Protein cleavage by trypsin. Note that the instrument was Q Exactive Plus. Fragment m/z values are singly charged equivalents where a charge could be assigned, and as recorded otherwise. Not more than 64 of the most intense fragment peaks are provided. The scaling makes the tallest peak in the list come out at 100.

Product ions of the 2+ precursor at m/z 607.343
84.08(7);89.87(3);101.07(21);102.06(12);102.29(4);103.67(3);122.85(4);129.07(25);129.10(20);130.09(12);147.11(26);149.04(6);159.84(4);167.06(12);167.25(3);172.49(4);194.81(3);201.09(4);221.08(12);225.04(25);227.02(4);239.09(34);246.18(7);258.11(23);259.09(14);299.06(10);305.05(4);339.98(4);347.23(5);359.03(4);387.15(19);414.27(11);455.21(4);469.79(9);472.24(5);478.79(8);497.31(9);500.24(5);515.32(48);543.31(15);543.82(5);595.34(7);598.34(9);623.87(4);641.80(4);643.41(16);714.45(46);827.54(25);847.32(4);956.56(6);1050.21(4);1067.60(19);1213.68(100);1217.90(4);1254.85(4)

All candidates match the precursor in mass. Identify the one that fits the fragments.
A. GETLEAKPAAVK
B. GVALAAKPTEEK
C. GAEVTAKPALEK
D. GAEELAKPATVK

GAEELAKPATVK, labeled D.

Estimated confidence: confident, 99%
Explained peaks:
immonium K-NH3: 84.08
a2: 101.07
immonium E: 102.06
b2: 129.07
y1-H2O: 129.10
y1-NH3: 130.09
y1: 147.11
internal-AE: 201.09
y2: 246.18
b3: 258.11
internal-EE: 259.09
y3: 347.23
b4: 387.15
y8^2: 414.27
y9-H2O^2: 469.79
a5: 472.24
y9^2: 478.79
y5-H2O: 497.31
b5: 500.24
y5: 515.32
y10^2: 543.31
precursor-H2O^2: 598.34
y6: 643.41
y7: 714.45
y8: 827.54
y10-H2O: 1067.60
precursor: 1213.68